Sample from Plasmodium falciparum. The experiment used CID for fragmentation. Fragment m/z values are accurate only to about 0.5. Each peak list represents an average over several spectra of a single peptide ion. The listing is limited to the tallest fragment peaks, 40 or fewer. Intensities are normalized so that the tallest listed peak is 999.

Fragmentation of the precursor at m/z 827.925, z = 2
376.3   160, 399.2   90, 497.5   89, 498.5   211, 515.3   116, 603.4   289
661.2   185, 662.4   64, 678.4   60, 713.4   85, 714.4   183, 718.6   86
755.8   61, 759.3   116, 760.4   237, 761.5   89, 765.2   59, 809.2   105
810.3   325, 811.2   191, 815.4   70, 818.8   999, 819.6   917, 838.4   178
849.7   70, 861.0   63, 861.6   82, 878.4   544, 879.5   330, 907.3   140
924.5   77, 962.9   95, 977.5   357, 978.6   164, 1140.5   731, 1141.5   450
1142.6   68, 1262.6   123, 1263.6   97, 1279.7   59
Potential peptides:
1. QSSLVYVFQNLNDK - 90%
Elemental formula: C74H115N19O24 | Calculated mass: 1653.8362 Da | Cleavages seen: 6 of 13 | Residues whose order the peaks leave open: Q1-V5, N10-L11, N12-K14
Explained peaks: 818.8: precursor-H2O++, 1140.5: y9, 878.4: y7, 1141.5: y9 13C, 977.5: y8, 879.5: y7 13C, 603.4: y5, 760.4: b7-NH3, 661.2: b6-NH3, 714.4: y6-NH3, 978.6: y8 13C, 376.3: y3, 1262.6: b11-NH3, 515.3: b5, 759.3: b7-H2O, 1263.6: b11-NH3 13C, 399.2: b4-NH3, 761.5: b7-NH3 13C, 713.4: y6-H2O, 924.5: b8, 662.4: b6-NH3 13C, 678.4: b6, 1279.7: b11